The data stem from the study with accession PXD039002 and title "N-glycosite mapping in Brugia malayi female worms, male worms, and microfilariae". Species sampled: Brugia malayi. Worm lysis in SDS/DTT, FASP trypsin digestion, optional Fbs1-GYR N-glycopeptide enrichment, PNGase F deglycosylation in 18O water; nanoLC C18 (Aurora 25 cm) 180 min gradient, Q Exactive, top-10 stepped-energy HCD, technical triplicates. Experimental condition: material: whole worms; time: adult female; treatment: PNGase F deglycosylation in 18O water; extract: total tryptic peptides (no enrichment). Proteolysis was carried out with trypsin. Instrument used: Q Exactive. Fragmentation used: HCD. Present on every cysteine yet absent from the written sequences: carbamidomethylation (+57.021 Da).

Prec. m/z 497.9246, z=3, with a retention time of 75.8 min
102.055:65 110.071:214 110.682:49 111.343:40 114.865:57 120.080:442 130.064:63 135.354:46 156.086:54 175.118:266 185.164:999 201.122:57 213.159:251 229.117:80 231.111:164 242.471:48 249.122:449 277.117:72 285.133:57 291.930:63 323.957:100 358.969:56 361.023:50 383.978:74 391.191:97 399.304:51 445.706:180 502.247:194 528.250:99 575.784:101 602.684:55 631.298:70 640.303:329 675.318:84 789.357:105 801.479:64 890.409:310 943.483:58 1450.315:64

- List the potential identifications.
  1) LVEFLTNFHTDR (prob. 99%)

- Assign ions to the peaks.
  y1: 175.12
y3: 391.19
y4: 528.25
y5: 675.32
y6: 789.36
y7: 890.41
y7++: 445.71
y8++: 502.25
y9++: 575.78
y10++: 640.30
b2: 213.16
y10-H2O++: 631.30
a2: 185.16
VE-CO internal: 201.12
VE internal: 229.12
EF-CO internal: 249.12
EF internal: 277.12
FH internal: 285.13
imm E: 102.06
imm H: 110.07
imm F: 120.08